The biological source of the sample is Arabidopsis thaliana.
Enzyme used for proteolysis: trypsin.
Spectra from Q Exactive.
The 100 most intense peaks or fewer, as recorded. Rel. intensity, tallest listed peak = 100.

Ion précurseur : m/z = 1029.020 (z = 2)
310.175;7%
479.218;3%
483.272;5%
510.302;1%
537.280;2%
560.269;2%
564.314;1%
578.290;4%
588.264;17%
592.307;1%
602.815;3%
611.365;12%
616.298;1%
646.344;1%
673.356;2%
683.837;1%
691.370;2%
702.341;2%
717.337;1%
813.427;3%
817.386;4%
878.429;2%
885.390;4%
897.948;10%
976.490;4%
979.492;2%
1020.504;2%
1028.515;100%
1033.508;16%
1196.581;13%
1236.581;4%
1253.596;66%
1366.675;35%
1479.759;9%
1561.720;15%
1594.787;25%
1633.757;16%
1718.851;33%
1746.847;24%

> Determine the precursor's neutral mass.
A neutral mass of 2056.025 Da follows from (m/z − 1.00728) × 2.

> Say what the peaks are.
483.272,y4
611.365,y5 +K
813.427,y7 +SD
976.490,y8 +Y
1033.508,y9 +G
1196.581,y10 +Y
1253.596,y11 +G
1366.675,y12 +I
683.837,y12(2+)
1479.759,y13 +L
1594.787,y14 +D
897.948,y16(2+) +SI
979.492,y17(2+) +Y
578.290,b5
691.370,b6 +L
1236.581,y11-NH3
560.269,b5-H2O
673.356,b6-H2O
1020.504,prec-NH3(2+)
479.218,internal YSID

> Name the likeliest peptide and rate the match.
VYSIDLIGYGYSDKPNPR, probability 99%